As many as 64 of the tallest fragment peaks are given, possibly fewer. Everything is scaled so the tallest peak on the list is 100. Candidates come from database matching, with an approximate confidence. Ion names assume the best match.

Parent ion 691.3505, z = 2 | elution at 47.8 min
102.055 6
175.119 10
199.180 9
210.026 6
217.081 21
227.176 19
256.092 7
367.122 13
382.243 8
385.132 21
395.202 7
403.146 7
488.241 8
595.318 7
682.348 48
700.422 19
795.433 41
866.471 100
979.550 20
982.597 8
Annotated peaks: 175.12 (y1), 395.20 (y3), 595.32 (y5), 682.35 (y6), 795.43 (y7), 866.47 (y8), 979.55 (y9), 403.15 (b4), 256.09 (b3-18), 385.13 (b4-18), 102.06 (a1), 217.08 (int(SE))
Best match: EGSEIAISSLGYR
Confidence: 0.99
Mods: none
Molecular formula: C59H96N16O22
Share of listed intensity explained: 77%
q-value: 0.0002
Taxon: Saccharomyces cerevisiae
Stretches of unproven order: E1-E4, S9-L10, G11-Y12

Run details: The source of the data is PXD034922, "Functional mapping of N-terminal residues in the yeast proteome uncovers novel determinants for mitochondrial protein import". The material is from Saccharomyces cerevisiae. Digestion: trypsin. Spectra from Q Exactive, fragmentation method HCD.